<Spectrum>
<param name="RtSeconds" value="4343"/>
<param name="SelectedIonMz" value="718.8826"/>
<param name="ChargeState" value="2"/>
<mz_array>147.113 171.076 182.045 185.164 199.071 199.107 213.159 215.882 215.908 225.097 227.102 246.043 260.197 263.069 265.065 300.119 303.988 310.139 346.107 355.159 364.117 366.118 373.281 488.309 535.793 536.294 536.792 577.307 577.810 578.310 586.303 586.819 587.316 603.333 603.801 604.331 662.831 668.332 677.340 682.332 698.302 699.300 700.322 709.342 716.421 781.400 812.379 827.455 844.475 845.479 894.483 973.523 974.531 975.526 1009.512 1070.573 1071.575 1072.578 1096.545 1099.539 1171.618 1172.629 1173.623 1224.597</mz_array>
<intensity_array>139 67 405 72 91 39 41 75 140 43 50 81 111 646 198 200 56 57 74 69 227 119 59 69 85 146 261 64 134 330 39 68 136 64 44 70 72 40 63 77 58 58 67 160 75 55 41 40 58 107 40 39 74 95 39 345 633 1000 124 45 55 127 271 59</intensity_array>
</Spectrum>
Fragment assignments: 682.33 y5, 781.40 y6 +V, 894.48 y7 +L, 1009.51 y8 +D, 1096.55 y9 +S, 1224.60 y10 +Q, 213.16 b2 +VL, 603.80 y10-H2O++, 185.16 a2
Proposed peptide: VLQSDLVMNVYR
Confidence: 0.90
Molecular formula: C63H105N17O19S
Precursor mass error: +0.9 ppm
Cleavages seen: 6 of 11
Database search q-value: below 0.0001
From protein: Fatty acid synthase (FASN, Q71SP7)
Position in protein: 1498-1509
Order not shown by the fragments: V1-L2, M8-R12
Looks chimeric with: DM[Oxidation]TPEQLDDILK [z=2] - 147.11 y1, 260.20 y2, 263.07 b2, 364.12 b3, 373.28 y3, 488.31 y4, 603.33 y5, 716.42 y6, 844.48 y7, 973.52 y8, 1070.57 y9, 1171.62 y10

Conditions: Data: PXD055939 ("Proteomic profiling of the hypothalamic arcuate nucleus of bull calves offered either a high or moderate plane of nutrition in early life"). Source species: Bos taurus. The sample: material: hypothalamic arcuate nucleus. Cleavage enzyme: trypsin. Acquisition details: instrument Q Exactive HF, fragmentation HCD.